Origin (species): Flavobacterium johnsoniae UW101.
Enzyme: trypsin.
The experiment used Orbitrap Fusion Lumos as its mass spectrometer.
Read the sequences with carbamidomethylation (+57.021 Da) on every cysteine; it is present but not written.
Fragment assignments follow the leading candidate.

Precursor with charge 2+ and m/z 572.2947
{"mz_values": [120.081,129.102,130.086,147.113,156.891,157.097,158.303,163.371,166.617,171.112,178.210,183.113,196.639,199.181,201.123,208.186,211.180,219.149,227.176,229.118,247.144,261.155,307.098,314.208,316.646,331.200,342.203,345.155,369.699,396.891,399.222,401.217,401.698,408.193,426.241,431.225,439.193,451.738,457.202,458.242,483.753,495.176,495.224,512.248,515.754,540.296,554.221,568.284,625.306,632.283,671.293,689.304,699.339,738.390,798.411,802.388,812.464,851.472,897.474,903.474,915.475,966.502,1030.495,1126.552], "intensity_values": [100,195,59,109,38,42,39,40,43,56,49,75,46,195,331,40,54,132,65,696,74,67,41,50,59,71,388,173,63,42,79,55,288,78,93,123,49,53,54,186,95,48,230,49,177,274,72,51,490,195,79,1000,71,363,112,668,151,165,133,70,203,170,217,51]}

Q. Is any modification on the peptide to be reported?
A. Yes. Present: oxidation on M8.

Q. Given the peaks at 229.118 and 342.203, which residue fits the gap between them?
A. The gap equals 113.085 and corresponds to leucine or isoleucine (L/I), which has a residue mass of 113.084.

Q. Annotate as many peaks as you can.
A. y1-H2O 129.102; y1-NH3 130.086; y1 147.113; int LG 171.112; int IL-CO 199.181; a2 201.123; int IL 227.176; b2 229.118; y3 261.155; a3 314.208; y6++ 316.646; b3 342.203; y7++ 345.155; y8-CH4SO++ 369.699; int DILG 399.222; y8++ 401.698; y4 408.193; y9-CH4SO++ 426.241; y5-CH4SO 431.225; y9++ 458.242; y10-CH4SO++ 483.753; y5 495.224; y10++ 515.754; precursor-CH4SO++ 540.296; y6-CH4SO 568.284; y7-CH4SO 625.306; y6 632.283; y7-H2O 671.293; y7 689.304; y8-CH4SO 738.390; y8 802.388; y9-CH4SO 851.472; y9 915.475; y10-CH4SO 966.502; y10 1030.495

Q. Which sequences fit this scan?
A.
#1 IDILGHSM[Oxidation]GGK: confident

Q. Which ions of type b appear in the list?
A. b2 and b3.

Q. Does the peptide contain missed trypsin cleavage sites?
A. Missed sites: 0.